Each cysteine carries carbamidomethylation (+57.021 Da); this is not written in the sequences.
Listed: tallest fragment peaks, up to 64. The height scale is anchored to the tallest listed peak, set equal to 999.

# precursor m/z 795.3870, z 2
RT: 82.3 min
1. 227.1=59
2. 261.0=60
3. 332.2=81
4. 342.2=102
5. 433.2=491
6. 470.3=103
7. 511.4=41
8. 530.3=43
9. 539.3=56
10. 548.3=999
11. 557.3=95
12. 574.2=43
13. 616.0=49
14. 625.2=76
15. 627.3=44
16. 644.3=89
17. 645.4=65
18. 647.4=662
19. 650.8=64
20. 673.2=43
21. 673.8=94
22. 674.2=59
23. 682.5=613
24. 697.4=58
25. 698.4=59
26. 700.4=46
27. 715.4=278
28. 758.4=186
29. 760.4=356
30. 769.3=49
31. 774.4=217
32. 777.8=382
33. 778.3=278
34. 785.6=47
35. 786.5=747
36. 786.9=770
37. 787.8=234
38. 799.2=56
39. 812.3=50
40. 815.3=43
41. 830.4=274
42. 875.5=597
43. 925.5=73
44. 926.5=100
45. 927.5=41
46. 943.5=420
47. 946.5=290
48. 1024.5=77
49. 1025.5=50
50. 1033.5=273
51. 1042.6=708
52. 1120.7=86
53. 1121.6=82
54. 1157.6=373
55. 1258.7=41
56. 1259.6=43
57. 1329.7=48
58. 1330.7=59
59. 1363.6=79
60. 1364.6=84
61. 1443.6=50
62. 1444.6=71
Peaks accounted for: 227.1 is b2, 261.0 is y2, 332.2 is y3, 342.2 is b3, 433.2 is y4, 470.3 is b4, 530.3 is y5-H2O, 539.3 is b5-H2O, 548.3 is y5, 557.3 is b5, 627.3 is b6-NH3, 644.3 is b6, 647.4 is y6, 682.5 is y13 2+, 697.4 is b7-H2O, 698.4 is b7-NH3, 715.4 is b7, 760.4 is y7, 786.5 is prec-H2O 2+, 812.3 is b8-H2O, 830.4 is b8, 875.5 is y8, 925.5 is b9-H2O, 926.5 is b9-NH3, 927.5 is b9-NH3 isotope, 943.5 is b9, 946.5 is y9, 1024.5 is b10-H2O, 1033.5 is y10, 1042.6 is b10, 1120.7 is y11, 1157.6 is b11, 1258.7 is b12, 1329.7 is b13, 1363.6 is y13, 1364.6 is y13 isotope, 1443.6 is b14
First choice: LLDQSSADIVDTANK
Certainty: very high
Modifications: none
Chemical formula: C66H112N18O27
Share of listed intensity explained: 73%
Cleavages seen: 13 of 14
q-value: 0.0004
Precursor neutral mass: 1588.759 Da
Order not shown by the fragments: none

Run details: This one is from Desulfococcus multivorans DSM 2059. Experimental condition: strain: 1be1 (DSM 2059); material: cells; extract: whole-cell lysate, tryptic digest (soluble proteins, shotgun). Enzyme used for proteolysis: trypsin. Instrument of acquisition: Bruker Daltonics amaZon series. Fragment tolerance: 0.5 m/z.